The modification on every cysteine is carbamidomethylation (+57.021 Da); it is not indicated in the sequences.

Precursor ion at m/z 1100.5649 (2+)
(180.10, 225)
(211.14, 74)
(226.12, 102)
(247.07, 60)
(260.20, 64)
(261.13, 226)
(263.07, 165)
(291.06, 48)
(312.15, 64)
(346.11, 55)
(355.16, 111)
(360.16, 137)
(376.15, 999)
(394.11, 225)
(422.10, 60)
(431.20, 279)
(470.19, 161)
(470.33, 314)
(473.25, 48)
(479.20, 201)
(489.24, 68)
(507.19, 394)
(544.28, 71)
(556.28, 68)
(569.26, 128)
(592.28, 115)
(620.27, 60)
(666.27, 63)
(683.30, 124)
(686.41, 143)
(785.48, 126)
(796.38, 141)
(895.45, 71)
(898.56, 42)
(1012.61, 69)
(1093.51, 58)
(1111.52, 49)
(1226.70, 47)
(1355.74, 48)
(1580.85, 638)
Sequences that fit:
1. LM(ox)DMIPQEDVNIVSEPLIK (95%)
Monoisotopic mass: 2199.1167 Da; Error: -0.7 ppm; Intensity explained: 80%; Cleavages seen: 12 of 18; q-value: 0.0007; Measured neutral mass: 2199.115 Da
Fragment matches:
ion	m/z
b(3)	376.15
y(14)	1580.85
b(4)	507.19
y(4)	470.33
b(2)	261.13
internal M(ox)DM	394.11
a(4)	479.20
internal M(ox)D	263.07
internal PQED	470.19
y(6)	686.41
internal DMI	360.16
internal PQEDV	569.26
y(7)	785.48
internal PQEDVN	683.30
a(5)	592.28
internal PQE	355.16
internal PQ	226.12
internal IP	211.14
y(9)	1012.61
b(5)-CH4SO	556.28
y(2)	260.20
b(3)-CH4SO	312.15
internal DM	247.07
b(5)	620.27
y(12)	1355.74
y(11)	1226.70
y(8)	898.56

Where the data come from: Species in the dataset: Spodoptera frugiperda and Trichoplusia ni. Conditions of this sample: strain: Sf21; material: cells; extract: tryptic peptides, high pH reversed-phase prefractionated; method: MaxQuant Andromeda peak list, HCD FTMS. Protease used: trypsin. The software merged each recognised isotope cluster into one peak at charge 1.